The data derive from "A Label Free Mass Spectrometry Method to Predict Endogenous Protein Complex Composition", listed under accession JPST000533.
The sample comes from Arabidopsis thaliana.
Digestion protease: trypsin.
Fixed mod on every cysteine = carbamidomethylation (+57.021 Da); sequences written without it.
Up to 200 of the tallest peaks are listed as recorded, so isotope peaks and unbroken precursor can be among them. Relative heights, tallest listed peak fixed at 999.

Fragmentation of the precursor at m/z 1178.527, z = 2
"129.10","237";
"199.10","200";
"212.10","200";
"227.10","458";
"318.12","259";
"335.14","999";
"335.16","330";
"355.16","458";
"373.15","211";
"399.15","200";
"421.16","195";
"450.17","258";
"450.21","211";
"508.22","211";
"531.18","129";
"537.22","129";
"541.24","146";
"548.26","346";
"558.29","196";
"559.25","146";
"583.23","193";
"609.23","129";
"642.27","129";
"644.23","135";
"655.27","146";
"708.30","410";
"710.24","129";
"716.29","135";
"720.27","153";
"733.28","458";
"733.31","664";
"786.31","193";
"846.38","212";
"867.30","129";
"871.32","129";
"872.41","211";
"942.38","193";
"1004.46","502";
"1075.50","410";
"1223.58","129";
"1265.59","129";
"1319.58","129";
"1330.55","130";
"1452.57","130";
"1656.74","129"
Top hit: LGEPEQSYDDFAASLPADDCR 90%
Modified residues: only the fixed ones | Calculated monoisotopic mass: 2354.9961 Da | Explained intensity: 31% | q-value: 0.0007 | Measured neutral mass: 2355.039 Da
Annotation: 318.12 y2-NH3, 335.14 y2, 399.15 int(PADD), 450.17 y3, 733.28 y6, 846.38 y7, 1004.46 y9, 1075.50 y10, 1319.58 y12-H2O